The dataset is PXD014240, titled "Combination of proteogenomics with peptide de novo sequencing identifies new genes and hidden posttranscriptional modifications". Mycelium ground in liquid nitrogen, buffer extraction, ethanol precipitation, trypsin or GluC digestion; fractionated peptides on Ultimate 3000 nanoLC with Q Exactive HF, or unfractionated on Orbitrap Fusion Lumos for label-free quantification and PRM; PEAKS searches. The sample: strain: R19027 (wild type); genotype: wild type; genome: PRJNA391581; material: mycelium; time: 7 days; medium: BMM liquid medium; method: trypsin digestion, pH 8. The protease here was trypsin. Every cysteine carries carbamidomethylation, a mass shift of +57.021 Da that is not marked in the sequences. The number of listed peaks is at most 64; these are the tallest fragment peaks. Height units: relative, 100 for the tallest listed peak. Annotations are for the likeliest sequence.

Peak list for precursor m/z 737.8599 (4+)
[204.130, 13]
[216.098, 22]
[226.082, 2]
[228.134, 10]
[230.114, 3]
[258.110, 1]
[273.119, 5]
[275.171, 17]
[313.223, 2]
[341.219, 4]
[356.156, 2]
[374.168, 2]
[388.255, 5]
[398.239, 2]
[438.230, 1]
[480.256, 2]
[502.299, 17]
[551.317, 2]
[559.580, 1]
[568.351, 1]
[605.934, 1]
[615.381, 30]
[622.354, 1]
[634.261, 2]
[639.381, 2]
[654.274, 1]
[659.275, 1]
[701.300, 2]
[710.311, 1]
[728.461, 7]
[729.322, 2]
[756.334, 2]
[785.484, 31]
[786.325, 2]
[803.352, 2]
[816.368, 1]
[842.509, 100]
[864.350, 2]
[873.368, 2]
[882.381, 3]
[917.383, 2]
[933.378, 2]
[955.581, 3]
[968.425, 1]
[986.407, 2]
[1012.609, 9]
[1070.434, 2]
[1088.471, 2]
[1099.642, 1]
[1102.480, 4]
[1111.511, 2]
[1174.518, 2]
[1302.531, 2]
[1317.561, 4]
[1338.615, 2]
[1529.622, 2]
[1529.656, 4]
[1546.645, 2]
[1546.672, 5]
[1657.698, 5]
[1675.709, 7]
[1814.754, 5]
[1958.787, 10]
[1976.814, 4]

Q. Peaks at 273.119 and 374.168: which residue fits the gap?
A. A residue mass of 101.048, that of threonine (T), matches the observed gap of 101.049.

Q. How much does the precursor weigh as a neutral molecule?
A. It comes to 2947.410 Da, via (m/z − 1.00728) × 4.

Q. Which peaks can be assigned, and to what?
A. 204.130: y2, 216.098: b2, 228.134: internal LN, 230.114: internal QT, 258.110: internal QE, 273.119: b3, 275.171: y3, 341.219: internal LLN, 356.156: b4-H2O, 374.168: b4, 388.255: y4, 398.239: internal GLLN, 502.299: y5, 615.381: y6, 659.275: b13(2+), 701.300: b14-NH3(2+), 728.461: y7, 785.484: y8, 842.509: y9, 873.368: b17-NH3(2+), 933.378: b10-H2O, 955.581: y10, 1012.609: y11, 1070.434: b11-H2O, 1088.471: b11, 1099.642: y12, 1102.480: b23-NH3(2+), 1317.561: b13, 1529.656: b15-NH3, 1546.672: b15, 1657.698: b16-H2O, 1675.709: b16, 1976.814: b20-NH3

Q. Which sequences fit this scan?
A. SQGTSQTSSSHTQTQESSSGLGGLLNIAGK
Certainty: 99%

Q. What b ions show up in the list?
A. b2, b3, b4, b11, b13, b15 and b16.

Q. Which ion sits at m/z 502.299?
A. The peak at m/z 502.299 is assigned to y5, which represents the last 5 residues (NIAGK), charge 1+.

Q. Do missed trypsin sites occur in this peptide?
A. It has none.